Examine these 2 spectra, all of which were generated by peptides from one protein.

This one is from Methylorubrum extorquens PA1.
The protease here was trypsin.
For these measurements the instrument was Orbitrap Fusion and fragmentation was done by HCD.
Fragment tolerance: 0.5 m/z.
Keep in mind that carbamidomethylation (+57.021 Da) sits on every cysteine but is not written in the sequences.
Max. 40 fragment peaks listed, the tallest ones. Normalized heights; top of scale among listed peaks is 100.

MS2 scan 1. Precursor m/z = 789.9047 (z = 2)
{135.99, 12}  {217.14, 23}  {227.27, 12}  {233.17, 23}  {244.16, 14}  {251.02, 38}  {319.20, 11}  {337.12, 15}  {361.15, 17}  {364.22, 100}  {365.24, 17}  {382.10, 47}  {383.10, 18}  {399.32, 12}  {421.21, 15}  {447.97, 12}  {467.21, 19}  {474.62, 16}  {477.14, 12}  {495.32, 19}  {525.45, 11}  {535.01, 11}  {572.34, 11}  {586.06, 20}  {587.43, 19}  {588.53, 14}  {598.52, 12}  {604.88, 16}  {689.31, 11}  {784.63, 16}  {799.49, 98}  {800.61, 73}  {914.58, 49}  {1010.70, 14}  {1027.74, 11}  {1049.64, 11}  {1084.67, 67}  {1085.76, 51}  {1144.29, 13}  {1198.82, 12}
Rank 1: YSMIGLDPDLIWR (prob. 0.99)
Peak identities: 233.17 -> b2-H2O, 251.02 -> b2, 361.15 -> y2, 364.22 -> b3-H2O, 365.24 -> b3-H2O iso1, 382.10 -> b3, 467.21 -> a4, 477.14 -> b4-H2O, 495.32 -> b4, 587.43 -> y4, 799.49 -> y6, 914.58 -> y7, 1027.74 -> y8, 1084.67 -> y9, 1085.76 -> y9 iso1

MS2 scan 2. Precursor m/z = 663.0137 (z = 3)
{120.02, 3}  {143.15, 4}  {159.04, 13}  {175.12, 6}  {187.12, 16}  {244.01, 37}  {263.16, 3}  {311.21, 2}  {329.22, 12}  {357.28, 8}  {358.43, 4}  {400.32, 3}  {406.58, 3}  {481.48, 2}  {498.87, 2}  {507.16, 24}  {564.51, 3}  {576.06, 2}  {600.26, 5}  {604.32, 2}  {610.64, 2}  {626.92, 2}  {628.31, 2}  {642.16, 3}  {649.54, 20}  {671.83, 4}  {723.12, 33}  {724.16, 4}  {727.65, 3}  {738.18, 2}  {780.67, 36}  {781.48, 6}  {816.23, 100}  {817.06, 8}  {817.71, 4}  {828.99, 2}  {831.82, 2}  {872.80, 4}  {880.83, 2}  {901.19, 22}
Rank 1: DAGLADFVADERAPLASLR (prob. 0.99)
Peak identities: 120.02 -> imm F, 159.04 -> a2, 175.12 -> y1, 187.12 -> b2, 244.01 -> b3, 357.28 -> b4 or y3-H2O, 507.16 -> y9^2, 564.51 -> y10^2, 649.54 -> y12^2, 723.12 -> y13^2, 727.65 -> y7, 780.67 -> y14^2, 816.23 -> y15^2, 872.80 -> y16^2, 901.19 -> y17^2

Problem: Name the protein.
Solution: Anthranilate synthase component 1 (trpE, A0AAX3WET3).

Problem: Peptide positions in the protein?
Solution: YSMIGLDPDLIWR (62-74), DAGLADFVADERAPLASLR (85-103).

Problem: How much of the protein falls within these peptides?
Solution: 6% coverage, from 32 of 506 residues.